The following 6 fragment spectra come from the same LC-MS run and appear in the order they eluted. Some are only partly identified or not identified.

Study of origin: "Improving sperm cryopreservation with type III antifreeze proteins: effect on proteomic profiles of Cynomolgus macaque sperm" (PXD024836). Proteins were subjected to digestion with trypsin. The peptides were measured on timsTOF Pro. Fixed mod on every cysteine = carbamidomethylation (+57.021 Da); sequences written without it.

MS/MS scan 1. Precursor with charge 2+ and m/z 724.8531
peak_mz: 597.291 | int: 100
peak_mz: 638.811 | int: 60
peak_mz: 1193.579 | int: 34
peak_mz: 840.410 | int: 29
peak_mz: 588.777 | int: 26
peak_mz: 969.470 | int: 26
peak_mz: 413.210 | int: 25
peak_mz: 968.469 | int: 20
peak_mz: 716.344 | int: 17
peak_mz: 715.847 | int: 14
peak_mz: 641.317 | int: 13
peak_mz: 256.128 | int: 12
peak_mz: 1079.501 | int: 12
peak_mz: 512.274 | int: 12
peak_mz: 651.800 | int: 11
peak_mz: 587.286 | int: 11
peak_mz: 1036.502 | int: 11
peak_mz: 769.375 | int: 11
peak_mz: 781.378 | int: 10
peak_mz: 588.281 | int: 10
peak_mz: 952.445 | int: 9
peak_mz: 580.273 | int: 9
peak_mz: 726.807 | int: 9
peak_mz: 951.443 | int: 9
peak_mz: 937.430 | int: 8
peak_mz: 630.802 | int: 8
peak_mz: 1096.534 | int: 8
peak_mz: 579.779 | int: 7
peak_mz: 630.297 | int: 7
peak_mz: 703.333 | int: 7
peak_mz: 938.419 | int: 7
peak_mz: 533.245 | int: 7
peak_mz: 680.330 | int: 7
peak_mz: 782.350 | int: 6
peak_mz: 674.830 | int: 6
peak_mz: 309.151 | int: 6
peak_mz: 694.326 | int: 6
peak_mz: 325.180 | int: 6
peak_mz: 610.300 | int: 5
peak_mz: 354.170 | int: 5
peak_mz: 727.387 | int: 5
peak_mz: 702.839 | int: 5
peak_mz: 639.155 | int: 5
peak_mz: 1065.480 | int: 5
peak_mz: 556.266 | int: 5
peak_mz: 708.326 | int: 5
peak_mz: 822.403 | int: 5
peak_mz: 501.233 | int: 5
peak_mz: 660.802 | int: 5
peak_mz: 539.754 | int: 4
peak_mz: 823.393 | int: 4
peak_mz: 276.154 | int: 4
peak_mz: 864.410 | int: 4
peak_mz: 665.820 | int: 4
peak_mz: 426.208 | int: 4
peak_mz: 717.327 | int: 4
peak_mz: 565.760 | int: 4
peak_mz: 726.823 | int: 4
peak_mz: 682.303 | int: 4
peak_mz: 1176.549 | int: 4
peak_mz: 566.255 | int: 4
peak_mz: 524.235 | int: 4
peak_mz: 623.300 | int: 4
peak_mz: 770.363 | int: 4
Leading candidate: TAT[Dehydrated]PQQAQEVHEK
Assignment confidence: 85%
Not ruled out: none
Backbone bonds with an ion: 11 of 12
Peak assignments: 256.128 b3, 276.154 y2, 309.151 T[Dehydrated]PQ internal, 413.210 y3, 512.274 y4, 539.754 y9-H2O 2+, 587.286 b11 2+, 588.281 y10-H2O 2+, 588.777 y10-NH3 2+, 597.291 y10 2+, 623.300 y5-H2O, 630.297 y11-NH3 2+, 630.802 y11-NH3 2+ iso1, 638.811 y11 2+, 641.317 y5, 651.800 b12 2+, 665.820 y12-NH3 2+, 680.330 b7, 715.847 p-H2O 2+, 716.344 p-NH3 2+, 769.375 y6, 822.403 y7-H2O, 823.393 y7-NH3, 840.410 y7, 937.430 b9, 951.443 y8-NH3, 952.445 y8-NH3 iso1, 968.469 y8, 1036.502 b10, 1079.501 y9-NH3, 1096.534 y9, 1176.549 y10-NH3, 1193.579 y10

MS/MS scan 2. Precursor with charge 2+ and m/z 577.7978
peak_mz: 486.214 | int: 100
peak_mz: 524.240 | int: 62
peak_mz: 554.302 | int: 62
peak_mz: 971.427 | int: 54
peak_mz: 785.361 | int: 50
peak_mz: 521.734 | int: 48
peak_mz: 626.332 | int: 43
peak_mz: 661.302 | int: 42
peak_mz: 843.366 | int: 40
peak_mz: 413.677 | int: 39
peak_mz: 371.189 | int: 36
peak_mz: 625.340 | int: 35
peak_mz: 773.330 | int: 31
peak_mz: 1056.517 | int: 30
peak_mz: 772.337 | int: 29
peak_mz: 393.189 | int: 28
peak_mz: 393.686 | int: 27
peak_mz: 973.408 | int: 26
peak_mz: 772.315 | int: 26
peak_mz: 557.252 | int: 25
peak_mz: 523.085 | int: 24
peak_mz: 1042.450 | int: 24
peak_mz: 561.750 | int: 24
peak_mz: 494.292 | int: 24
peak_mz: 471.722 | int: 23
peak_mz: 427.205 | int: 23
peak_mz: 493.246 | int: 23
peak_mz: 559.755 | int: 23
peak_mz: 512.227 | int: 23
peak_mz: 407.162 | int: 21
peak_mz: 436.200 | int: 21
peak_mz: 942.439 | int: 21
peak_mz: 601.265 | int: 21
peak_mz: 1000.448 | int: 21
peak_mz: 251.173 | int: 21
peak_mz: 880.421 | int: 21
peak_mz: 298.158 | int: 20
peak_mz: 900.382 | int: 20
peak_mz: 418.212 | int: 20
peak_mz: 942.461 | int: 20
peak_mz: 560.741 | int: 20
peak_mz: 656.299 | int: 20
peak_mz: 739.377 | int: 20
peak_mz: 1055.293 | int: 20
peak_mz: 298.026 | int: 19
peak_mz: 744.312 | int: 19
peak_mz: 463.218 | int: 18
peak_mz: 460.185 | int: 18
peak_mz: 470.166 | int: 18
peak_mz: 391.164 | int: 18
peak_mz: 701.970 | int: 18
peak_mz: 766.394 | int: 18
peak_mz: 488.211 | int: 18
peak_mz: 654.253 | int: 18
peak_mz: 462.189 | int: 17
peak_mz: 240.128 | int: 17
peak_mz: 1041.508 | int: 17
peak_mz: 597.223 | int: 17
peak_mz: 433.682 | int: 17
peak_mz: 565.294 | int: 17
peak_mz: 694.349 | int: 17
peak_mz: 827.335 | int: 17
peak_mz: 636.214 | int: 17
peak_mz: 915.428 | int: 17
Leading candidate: VLVAQ[Ammonia-loss]HDAYR
Assignment confidence: 60%
Not ruled out: none
Peak assignments: 413.677 y7-NH3 2+, 463.218 y8-NH3 2+, 471.722 y8 2+, 494.292 b5, 524.240 y4, 661.302 y5, 772.337 y6, 843.366 y7, 942.439 y8

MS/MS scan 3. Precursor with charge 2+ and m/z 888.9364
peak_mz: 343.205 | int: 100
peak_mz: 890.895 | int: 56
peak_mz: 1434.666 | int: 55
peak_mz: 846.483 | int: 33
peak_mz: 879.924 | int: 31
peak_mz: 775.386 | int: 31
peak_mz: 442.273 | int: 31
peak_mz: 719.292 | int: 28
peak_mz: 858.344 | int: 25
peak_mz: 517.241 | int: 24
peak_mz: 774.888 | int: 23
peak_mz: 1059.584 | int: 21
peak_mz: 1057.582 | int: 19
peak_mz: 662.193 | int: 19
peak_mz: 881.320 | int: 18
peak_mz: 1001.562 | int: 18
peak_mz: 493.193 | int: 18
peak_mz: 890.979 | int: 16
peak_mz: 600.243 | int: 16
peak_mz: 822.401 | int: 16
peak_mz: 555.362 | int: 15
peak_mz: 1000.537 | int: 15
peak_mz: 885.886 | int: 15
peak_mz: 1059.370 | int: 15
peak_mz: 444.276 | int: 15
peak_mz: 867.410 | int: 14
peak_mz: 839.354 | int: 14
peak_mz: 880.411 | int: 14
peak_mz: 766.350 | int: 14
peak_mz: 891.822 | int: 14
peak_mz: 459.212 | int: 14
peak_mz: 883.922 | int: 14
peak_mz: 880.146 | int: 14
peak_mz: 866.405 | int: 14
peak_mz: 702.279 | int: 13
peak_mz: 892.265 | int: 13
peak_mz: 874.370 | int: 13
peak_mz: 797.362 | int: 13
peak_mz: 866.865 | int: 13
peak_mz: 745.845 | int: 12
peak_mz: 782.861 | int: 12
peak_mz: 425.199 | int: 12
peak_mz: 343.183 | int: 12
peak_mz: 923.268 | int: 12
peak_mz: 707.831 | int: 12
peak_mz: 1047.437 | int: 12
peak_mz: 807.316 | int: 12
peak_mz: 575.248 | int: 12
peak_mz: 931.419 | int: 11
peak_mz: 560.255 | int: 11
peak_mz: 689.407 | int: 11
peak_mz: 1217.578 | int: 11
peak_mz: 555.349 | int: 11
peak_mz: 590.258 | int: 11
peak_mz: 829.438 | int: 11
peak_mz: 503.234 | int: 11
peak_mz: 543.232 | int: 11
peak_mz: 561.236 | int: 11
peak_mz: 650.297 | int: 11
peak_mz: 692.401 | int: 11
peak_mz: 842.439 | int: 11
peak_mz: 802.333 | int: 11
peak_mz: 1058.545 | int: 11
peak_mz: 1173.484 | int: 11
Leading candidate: TQQTTCGPGPGHLVPAR
Assignment confidence: 90%
Not ruled out: none
Backbone bonds with an ion: 10 of 16
Peak assignments: 343.205 y3, 442.273 y4, 459.212 b4, 543.232 b5-NH3, 555.362 y5, 560.255 b5, 692.401 y6, 702.279 b6-H2O, 766.350 b15 2+, 846.483 y8, 874.370 b8, 879.924 p-H2O 2+, 880.411 p-NH3 2+, 1057.582 y11, 1434.666 b14

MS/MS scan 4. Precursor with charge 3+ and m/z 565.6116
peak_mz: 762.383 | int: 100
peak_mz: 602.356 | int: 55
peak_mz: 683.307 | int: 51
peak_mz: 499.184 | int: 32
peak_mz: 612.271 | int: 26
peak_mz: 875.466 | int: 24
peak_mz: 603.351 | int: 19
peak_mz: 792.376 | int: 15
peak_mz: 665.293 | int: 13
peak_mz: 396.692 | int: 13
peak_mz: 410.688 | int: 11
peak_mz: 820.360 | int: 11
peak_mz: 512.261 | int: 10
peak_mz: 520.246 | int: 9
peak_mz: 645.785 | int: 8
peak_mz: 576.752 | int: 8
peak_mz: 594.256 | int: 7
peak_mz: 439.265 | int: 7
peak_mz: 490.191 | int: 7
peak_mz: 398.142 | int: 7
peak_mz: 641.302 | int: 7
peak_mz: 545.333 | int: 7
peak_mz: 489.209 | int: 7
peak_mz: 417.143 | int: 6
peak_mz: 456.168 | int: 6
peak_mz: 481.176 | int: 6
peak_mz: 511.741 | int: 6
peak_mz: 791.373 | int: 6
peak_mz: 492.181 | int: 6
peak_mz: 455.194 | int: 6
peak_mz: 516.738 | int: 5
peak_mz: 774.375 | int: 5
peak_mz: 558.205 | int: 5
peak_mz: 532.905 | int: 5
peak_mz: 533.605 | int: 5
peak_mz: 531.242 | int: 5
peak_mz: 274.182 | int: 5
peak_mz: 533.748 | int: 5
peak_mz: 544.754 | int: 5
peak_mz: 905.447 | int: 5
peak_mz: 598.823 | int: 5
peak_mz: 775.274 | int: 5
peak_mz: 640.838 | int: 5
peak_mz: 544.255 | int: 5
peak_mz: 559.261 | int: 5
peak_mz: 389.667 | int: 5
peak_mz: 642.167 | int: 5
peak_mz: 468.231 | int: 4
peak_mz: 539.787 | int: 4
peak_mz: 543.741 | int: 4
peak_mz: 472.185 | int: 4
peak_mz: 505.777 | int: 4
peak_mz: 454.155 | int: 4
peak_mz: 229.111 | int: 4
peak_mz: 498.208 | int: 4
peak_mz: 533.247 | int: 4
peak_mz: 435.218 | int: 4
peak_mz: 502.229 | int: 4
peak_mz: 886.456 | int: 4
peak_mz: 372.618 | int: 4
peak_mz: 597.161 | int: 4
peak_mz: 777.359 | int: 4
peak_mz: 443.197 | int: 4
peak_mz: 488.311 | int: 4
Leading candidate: YD[Dehydrated]HTLAHICGGTLVR
Assignment confidence: 55%
Not ruled out: YDHT[Dehydrated]LAHICGGTLVR (30%)
Peak assignments for the leading candidate: 274.182 y2, 398.142 b3, 410.688 b7 2+, 481.176 b4-H2O, 488.311 y4, 499.184 b4, 545.333 y5, 594.256 b5-H2O, 598.823 y11 2+, 602.356 y6, 612.271 b5, 640.838 y12-NH3 2+, 645.785 b12-H2O 2+, 665.293 b6-H2O, 683.307 b6, 762.383 y7, 820.360 b7, 875.466 y8

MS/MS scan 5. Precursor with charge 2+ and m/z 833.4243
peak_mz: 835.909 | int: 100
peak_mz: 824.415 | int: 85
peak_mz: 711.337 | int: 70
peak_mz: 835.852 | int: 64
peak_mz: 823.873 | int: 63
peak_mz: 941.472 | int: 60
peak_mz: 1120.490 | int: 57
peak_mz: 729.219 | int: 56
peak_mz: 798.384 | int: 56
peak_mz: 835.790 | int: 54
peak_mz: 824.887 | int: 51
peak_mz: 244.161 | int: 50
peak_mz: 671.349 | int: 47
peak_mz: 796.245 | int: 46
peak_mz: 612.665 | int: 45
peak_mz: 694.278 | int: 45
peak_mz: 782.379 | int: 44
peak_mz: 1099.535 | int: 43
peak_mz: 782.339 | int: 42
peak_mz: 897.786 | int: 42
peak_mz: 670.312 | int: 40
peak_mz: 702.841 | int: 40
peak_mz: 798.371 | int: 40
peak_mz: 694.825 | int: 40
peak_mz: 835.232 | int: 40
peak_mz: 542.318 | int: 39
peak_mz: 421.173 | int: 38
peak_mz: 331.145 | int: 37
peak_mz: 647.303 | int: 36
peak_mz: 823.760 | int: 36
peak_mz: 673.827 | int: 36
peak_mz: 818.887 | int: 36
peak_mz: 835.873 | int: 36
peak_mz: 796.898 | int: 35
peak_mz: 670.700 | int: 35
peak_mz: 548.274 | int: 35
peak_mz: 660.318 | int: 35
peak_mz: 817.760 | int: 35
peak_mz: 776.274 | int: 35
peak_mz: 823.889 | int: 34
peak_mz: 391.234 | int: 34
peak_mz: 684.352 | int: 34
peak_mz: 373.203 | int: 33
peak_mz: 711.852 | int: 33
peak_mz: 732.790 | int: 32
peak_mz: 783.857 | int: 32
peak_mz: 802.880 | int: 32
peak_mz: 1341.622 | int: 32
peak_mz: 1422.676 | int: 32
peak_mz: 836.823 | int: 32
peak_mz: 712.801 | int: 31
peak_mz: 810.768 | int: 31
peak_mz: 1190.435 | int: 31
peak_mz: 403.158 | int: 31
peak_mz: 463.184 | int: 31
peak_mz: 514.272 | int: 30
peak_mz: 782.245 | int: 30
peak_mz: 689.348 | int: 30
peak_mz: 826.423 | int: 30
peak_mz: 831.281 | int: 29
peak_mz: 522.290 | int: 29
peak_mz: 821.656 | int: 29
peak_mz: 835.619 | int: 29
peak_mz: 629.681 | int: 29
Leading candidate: no reliable match

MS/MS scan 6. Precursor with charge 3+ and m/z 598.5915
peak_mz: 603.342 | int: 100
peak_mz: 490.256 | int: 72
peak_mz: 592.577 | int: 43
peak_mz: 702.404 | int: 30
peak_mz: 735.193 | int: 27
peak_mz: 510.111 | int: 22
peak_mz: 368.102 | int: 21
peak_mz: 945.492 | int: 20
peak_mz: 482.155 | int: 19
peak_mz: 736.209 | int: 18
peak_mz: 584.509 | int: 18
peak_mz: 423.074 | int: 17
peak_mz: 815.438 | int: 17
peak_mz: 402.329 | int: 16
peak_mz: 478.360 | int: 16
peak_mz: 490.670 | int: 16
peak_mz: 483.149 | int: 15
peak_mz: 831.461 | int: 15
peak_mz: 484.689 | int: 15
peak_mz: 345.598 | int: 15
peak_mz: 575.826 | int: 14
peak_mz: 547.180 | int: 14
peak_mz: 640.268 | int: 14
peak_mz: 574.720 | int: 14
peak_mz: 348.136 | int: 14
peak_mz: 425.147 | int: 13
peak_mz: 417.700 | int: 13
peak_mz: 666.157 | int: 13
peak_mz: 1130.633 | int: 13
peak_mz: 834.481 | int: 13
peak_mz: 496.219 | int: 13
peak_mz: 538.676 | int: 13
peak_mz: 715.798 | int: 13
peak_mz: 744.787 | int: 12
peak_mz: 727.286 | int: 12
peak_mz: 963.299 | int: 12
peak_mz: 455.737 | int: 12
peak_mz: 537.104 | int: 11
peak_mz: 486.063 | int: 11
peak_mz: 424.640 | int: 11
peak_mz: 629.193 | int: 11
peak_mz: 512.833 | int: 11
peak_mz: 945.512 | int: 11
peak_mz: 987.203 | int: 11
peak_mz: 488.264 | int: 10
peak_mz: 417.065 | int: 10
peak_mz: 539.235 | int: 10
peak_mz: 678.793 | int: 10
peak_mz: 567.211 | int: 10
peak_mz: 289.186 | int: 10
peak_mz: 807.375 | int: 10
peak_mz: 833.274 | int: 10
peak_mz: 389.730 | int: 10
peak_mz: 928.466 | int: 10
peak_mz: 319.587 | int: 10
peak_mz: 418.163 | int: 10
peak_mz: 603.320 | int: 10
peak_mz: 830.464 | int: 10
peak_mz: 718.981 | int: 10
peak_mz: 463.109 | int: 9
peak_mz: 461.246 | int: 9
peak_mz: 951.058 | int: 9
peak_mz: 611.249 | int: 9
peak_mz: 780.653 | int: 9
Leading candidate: DENACGGGSREGSGQRR with an M+1 precursor
Assignment confidence: 40%
Not ruled out: none
Peak assignments: 567.211 b11 2+, 592.577 p-NH3 3+, 603.342 y5, 629.193 b6-H2O, 928.466 y8-NH3, 945.492 y8